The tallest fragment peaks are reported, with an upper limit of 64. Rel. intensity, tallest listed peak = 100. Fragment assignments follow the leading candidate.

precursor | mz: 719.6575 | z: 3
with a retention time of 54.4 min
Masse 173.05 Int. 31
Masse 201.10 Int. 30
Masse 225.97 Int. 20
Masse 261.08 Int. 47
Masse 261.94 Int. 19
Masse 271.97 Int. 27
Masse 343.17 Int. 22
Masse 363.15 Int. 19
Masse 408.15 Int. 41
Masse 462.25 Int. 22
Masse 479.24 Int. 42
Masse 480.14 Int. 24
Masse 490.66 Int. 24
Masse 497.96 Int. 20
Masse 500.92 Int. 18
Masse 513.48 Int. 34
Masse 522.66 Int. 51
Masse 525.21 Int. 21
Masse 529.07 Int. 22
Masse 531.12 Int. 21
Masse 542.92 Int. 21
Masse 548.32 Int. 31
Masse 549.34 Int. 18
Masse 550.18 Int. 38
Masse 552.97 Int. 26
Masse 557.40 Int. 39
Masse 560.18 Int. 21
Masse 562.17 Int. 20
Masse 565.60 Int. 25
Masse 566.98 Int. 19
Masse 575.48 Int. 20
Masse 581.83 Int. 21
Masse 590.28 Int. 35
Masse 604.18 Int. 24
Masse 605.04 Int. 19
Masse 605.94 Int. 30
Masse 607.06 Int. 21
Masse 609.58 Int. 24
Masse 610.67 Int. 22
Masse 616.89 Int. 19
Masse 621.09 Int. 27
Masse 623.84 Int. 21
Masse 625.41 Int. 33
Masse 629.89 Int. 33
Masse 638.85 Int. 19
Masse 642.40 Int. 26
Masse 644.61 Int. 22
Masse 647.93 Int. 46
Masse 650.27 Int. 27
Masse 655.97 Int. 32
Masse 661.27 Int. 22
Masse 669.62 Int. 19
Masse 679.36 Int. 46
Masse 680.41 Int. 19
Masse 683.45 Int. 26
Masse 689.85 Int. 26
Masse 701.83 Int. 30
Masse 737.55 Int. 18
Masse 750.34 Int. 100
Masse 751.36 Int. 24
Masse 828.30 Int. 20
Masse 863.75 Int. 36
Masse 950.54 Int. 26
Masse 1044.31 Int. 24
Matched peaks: y2 = 261.08, y3 = 408.15, y4 = 479.24, y5 = 550.18, y6 = 679.36, y7 = 750.34, y9 = 950.54, y10++ = 557.40, b7 = 828.30, b9 = 1044.31, b9++ = 522.66, b10++ = 604.18, b11++ = 647.93, y4-NH3 = 462.25, y6-H2O = 661.27, b3-NH3 = 363.15, y6 isotope = 680.41, y7 isotope = 751.36
Proposed peptide: NKHM[Oxidation]N[Deamidated]ADTDYSIAEAAFNK (prob. 65%) / N[Deamidated]KHM[Oxidation]NADTDYSIAEAAFNK (prob. 30%)
Localization is not certain.
Source protein: Maltose/maltodextrin-binding periplasmic protein (malE, P0AEX9)
Position in protein: 227-245
Taxon: Escherichia coli

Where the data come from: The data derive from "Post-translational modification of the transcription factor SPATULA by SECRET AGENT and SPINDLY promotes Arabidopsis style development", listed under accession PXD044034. The sample was obtained from Arabidopsis thaliana. Recorded for this sample: material: inflorescence. Proteolysis: trypsin. For these measurements the instrument was Orbitrap Fusion and fragmentation was done by HCD. Fragments were measured at unit resolution, so match them within 0.5 m/z.